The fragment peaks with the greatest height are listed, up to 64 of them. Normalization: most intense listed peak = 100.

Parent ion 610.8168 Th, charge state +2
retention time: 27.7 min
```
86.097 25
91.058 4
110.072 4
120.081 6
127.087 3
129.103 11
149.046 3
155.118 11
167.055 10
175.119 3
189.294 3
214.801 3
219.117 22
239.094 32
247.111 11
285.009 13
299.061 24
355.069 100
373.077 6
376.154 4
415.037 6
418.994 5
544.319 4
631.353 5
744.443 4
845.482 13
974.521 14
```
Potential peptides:
* M(ox)VETLSANLAR 0.99
PTMs: oxidation on M1; Elemental formula: C50H89N15O18S; Calculated mass: 1219.6231 Da; Precursor error: -3.3 ppm; Bonds covered: 6 of 10; Source protein: Poly(3-hydroxyalkanoate) polymerase (CCNA_01444, A0A0H3C9D4); Location: 86-96; Species: Caulobacter vibrioides; Residues the ladder does not order: M1-V2, A7-A10
Assigned peaks: Imm-L/I 86.097; y1 175.119; a2 219.117; b2 247.111; b3 376.154; y5 544.319; y6 631.353; y7 744.443; y8 845.482; y9 974.521

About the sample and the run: The sample analysed here came from Caulobacter vibrioides. Digestion was done with trypsin. The spectra come from Q Exactive Plus, and fragmentation was by HCD.